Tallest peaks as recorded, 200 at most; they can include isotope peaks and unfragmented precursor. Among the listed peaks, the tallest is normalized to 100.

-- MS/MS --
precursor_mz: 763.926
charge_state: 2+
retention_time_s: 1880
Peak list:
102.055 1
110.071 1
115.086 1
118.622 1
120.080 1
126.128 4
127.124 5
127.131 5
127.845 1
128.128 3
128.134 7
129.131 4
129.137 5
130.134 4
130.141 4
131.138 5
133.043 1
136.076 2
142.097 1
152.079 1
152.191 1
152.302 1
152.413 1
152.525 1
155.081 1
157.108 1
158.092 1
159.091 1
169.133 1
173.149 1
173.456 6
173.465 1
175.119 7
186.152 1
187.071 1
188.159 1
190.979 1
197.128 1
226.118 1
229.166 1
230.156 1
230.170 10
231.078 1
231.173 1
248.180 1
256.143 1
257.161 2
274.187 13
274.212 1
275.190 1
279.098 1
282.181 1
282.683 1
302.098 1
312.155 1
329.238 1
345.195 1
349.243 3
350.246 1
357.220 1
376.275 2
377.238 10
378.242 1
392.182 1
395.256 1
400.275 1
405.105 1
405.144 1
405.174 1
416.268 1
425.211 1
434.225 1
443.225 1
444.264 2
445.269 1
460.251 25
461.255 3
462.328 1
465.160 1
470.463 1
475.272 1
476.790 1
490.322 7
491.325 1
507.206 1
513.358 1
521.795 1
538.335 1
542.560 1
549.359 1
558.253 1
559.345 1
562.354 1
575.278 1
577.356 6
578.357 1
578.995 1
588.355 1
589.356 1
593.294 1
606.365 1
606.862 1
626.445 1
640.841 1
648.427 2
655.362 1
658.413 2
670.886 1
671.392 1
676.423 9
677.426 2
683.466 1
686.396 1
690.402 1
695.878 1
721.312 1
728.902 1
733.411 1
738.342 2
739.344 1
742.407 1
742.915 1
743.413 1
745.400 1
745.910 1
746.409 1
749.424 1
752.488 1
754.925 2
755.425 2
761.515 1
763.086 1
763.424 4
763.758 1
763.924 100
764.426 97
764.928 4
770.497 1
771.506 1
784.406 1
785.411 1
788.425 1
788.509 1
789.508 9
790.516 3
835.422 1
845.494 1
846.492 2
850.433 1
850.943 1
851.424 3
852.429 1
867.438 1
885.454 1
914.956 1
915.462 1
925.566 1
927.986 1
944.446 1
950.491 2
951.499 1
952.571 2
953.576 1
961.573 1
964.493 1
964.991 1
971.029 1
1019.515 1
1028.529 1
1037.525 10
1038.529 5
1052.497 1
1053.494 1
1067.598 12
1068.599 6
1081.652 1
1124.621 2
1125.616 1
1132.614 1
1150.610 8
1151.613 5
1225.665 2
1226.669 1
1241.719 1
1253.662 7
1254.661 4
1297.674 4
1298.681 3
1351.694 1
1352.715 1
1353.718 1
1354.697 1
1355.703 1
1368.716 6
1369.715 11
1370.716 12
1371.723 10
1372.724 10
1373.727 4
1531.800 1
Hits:
1. (+229.16)-FISVIYDGEVR	0.99
Modified residues: a TMT 6/10/11-plex tag on the N-terminus
Elemental formula: C68[13C]4H112N15[15N]O20
Intensity explained: 77%
Cleavages seen: 10 of 10
Protein: Fascin-3 (FSCN3, Q9NQT6)
Location: 275-285
Taxon: Homo sapiens
Fragment ions:
763.924: precursor++
764.426: precursor++ isotope
460.251: y4
274.187: y2
1067.598: b7
377.238: b1
230.170: intact tag
1037.525: y9
676.423: b4
789.508: b5
1150.610: y10
1253.662: b9
128.134: tag reporter
175.119: y1
490.322: b2
1068.599: b7 isotope
577.356: b3
127.124: tag reporter
127.131: tag reporter
1151.613: y10 isotope
129.137: tag reporter
1038.529: y9 isotope
131.138: tag reporter
1254.661: b9 isotope
764.928: precursor++ 2nd isotope
126.128: tag reporter
130.134: tag reporter
130.141: tag reporter
129.131: tag reporter
349.243: a1
128.128: tag reporter
851.424: y7
461.255: y4 isotope
790.516: b5 isotope
950.491: y8
257.161: y2-NH3
952.571: b6
658.413: b4-H2O
677.426: b4 isotope
738.342: y6
136.076: immonium Y
1124.621: b8
755.425: precursor-H2O++ isotope
648.427: a4
1225.665: a9
754.925: precursor-H2O++
462.328: a2
852.429: y7 isotope
491.325: b2 isotope
443.225: y4-NH3
275.190: y2 isotope
1226.669: a9 isotope
158.092: y1-NH3
1125.616: b8 isotope
951.499: y8 isotope
378.242: b1 isotope
120.080: immonium F
559.345: b3-H2O
739.344: y6 isotope
953.576: b6 isotope
578.357: b3 isotope
187.071: GE internal
302.098: DGE internal
465.160: YDGE internal
279.098: YD internal
721.312: y6-NH3
575.278: y5
761.515: a5
231.173: intact tag isotope
102.055: immonium E
549.359: a3
1019.515: y9-H2O
558.253: y5-NH3
157.108: y1-H2O
392.182: IYD internal
350.246: a1 isotope

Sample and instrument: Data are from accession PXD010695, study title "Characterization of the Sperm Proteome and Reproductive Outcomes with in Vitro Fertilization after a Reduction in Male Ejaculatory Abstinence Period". The sample under study is from Homo sapiens. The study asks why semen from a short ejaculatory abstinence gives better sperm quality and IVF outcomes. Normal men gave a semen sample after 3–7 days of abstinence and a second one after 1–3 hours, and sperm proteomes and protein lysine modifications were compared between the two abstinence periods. Protease for the digest: trypsin. The instrument in this experiment was Orbitrap Fusion; ions were fragmented by HCD.